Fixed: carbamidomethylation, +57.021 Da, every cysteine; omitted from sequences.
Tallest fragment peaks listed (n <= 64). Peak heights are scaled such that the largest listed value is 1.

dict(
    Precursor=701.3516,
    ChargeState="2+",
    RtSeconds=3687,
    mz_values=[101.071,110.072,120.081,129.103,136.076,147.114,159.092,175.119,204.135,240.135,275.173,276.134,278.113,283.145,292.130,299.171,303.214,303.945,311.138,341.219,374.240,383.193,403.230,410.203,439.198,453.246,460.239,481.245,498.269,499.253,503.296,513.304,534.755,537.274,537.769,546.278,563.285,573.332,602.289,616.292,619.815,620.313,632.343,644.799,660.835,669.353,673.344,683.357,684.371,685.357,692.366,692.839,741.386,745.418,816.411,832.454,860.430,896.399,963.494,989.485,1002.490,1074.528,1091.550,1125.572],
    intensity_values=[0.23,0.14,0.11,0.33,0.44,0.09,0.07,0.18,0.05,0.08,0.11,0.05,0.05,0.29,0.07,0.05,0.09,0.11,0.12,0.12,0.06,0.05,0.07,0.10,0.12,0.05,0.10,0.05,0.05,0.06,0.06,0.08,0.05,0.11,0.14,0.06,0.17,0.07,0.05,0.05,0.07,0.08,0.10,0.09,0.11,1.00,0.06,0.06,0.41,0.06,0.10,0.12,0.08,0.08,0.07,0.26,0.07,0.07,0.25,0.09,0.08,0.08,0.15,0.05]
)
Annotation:
ion	m/z
y_1 +R	175.119
y_2 +K	303.214
y_4 +AE	503.296
y_5 +E	632.343
y_6 +L	745.418
y_7 +S	832.454
y_8 +M	963.494
y_9 +Q	1091.550
y_9++	546.278
y_10++ +F	619.815
b_2 +YF	311.138
b_3 +Q	439.198
y_9-NH3	1074.528
y_9-H2O++	537.274
y_9-NH3++	537.769
a_2	283.145
p-NH3++	692.839
imm. Q	101.071
imm. F	120.081
imm. Y	136.076
y_10++ isotope	620.313
Top candidate: YFQMSLEAEKR [90%]
Theoretical neutral mass: 1400.6758 Da
Backbone bonds with an ion: 9 of 10
Neutral mass: 1400.689 Da
Order not shown by the fragments: A8-E9

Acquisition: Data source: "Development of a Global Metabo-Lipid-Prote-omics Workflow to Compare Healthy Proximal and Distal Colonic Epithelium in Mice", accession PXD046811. Sample source (organism): Mus musculus. Experimental condition: genotype: wild type; health: healthy. Protein cleavage by trypsin. Data were collected with HCD fragmentation on Q Exactive HF-X.